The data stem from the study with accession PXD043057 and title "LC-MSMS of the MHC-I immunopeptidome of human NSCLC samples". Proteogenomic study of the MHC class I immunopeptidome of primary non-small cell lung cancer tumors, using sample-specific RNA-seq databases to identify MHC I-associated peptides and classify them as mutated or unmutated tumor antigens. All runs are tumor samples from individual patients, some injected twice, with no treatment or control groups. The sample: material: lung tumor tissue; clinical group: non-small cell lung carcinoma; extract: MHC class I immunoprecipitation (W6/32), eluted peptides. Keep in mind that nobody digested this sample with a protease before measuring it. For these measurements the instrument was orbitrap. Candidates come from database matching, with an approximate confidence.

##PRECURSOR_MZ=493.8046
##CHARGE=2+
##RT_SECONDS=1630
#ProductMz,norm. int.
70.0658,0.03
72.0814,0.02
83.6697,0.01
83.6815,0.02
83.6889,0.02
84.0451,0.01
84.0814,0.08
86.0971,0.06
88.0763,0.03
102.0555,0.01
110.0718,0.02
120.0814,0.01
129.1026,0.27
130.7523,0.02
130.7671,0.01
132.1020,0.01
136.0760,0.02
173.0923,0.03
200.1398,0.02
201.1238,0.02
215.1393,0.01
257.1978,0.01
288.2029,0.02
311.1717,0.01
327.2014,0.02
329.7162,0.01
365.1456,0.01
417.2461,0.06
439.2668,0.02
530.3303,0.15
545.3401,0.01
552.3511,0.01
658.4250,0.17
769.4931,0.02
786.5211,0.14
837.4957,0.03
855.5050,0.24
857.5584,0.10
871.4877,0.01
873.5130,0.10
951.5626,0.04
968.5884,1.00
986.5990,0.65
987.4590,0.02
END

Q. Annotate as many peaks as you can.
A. 132.1020 y1 +L | 288.2029 y2 +R | 417.2461 y3 +E | 530.3303 y4 +I | 658.4250 y5 +K | 329.7162 y5^2 | 786.5211 y6 +K | 857.5584 y7 +A | 855.5050 b7 | 769.4931 y6-NH3 | 311.1717 b3-H2O | 439.2668 b4-H2O | 552.3511 b5-H2O | 837.4957 b7-H2O | 102.0555 a1 | 173.0923 a2 | 986.5990 p | 84.0451 immonium E-H2O | 84.0814 immonium K-NH3 | 86.0971 immonium L/I

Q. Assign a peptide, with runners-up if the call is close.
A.
1. EAKKIERL	0.99

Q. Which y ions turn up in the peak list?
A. y1, y2, y3, y4, y5, y6 and y7.

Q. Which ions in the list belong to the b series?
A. b7.

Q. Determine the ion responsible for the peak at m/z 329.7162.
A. The peak at m/z 329.7162 is y5^2: the last 5 residues (KIERL), charge 2+.

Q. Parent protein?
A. Probable U3 small nucleolar RNA-associated protein 11 (UTP11, Q9Y3A2), residues 112 to 119.